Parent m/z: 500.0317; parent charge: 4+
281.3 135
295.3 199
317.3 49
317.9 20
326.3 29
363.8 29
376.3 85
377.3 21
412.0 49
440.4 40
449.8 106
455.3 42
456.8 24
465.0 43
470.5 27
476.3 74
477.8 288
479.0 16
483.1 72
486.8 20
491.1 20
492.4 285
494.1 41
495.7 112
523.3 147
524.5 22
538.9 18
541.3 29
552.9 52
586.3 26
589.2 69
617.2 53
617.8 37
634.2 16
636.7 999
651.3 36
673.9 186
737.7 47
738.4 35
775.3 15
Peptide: (tmt)-EMVHLQHELQFK(tmt) (0.99)
Modifications: a TMT 6/10/11-plex tag on the N-terminus and a TMT 6/10/11-plex tag on K12 | Explained intensity: 64% | Backbone bonds with an ion: 6 of 11 | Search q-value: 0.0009 | Source protein: Protein KIBRA (Wwc1, Q5SXA9) | Residues: 177-188 | Measured neutral mass: 1996.098 Da
Peaks accounted for:
281.3 135 n/a
295.3 199 b3++
317.3 49 n/a
317.9 20 n/a
326.3 29 n/a
363.8 29 n/a
376.3 85 y1
377.3 21 y1 M+1
412.0 49 n/a
440.4 40 n/a
449.8 106 b9+++
455.3 42 n/a
456.8 24 n/a
465.0 43 n/a
470.5 27 n/a
476.3 74 n/a
477.8 288 n/a
479.0 16 n/a
483.1 72 n/a
486.8 20 n/a
491.1 20 n/a
492.4 285 b10+++
494.1 41 n/a
495.7 112 p-H2O++++
523.3 147 y2
524.5 22 y2 M+1
538.9 18 n/a
541.3 29 n/a
552.9 52 b7++
586.3 26 n/a
589.2 69 b3
617.2 53 n/a
617.8 37 n/a
634.2 16 n/a
636.7 999 y8++
651.3 36 y3
673.9 186 b9++
737.7 47 n/a
738.4 35 n/a
775.3 15 n/a

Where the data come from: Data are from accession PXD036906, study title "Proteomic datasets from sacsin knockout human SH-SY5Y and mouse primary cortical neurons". Sampled organism(s): Mus musculus. Digest: trypsin. Tandem mass spectra were obtained by CID. The fragment scans are low resolution (about ±0.5 m/z).